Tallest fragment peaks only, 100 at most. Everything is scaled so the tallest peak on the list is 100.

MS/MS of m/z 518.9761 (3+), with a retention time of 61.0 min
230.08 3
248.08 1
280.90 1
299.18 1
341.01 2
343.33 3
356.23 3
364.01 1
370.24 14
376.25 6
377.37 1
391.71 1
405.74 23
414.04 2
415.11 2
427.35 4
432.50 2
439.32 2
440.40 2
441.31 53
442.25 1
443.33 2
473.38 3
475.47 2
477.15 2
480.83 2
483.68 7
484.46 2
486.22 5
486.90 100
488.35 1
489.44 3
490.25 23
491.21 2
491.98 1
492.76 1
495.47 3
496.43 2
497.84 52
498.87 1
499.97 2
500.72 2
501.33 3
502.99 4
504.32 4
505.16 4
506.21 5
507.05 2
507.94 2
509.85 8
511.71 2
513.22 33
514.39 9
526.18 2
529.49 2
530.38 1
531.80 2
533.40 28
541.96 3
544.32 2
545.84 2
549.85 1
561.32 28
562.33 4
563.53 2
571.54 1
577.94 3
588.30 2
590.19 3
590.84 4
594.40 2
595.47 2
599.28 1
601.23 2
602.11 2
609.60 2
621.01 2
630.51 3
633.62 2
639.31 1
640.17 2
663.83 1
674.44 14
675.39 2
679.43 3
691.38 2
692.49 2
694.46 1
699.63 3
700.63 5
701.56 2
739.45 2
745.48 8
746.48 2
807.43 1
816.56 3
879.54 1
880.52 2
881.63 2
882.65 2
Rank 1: [TMT6plex]-FAGPHAALANK[TMT6plex]
Confidence in the match: 99%
Bonds covered: 6 of 10
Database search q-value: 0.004
Source protein: Eukaryotic translation initiation factor 2A (EIF2A, Q9BY44)
Taxon: Homo sapiens
Specificity: one end was not made by the enzyme
Stretches of unproven order: F1-H5
Labelled peaks:
ion	m/z
b7++	441.31
b8++	497.84
prec-H2O+++	513.22
b9++	533.40
y3	561.32
b6++	405.74
y2	490.25
b5++	370.24
y4	674.44
y5	745.48
y1	376.25
y3 isotope	562.33
y6	816.56
y2 isotope	491.21
y5 isotope	746.48
y4 isotope	675.39
y1 isotope	377.37

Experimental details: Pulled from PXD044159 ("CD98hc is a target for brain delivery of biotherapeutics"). Taxon: Homo sapiens. The digestion used trypsin. Precursors were fragmented using CID; instrument: Orbitrap Fusion. Fragment masses are of low resolution, good to about 0.5 m/z.